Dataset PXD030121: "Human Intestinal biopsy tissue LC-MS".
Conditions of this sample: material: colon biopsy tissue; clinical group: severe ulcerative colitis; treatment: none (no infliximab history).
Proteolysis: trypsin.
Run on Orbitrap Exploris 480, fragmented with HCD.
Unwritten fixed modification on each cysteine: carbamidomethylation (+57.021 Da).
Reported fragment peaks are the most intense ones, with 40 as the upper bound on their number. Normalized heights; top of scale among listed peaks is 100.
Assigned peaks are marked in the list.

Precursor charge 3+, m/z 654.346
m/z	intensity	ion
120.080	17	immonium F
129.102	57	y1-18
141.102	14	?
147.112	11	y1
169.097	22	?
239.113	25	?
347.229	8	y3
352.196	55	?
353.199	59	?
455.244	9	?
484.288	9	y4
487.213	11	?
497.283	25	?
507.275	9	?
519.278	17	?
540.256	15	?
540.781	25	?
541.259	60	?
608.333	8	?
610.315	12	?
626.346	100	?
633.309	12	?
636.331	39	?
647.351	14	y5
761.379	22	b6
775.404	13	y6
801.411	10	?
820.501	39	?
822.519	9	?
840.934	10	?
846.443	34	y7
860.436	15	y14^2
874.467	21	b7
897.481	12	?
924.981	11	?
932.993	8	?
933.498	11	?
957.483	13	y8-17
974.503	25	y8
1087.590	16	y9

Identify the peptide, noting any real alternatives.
{"IKDEFQLLQAQYHSLK": "fairly high, 90%"}

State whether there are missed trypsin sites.
Missed cleavage count: 1; located after K2.

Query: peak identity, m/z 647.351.
Ion y5 is the peak at m/z 647.351: the last 5 residues (YHSLK), charge 1+.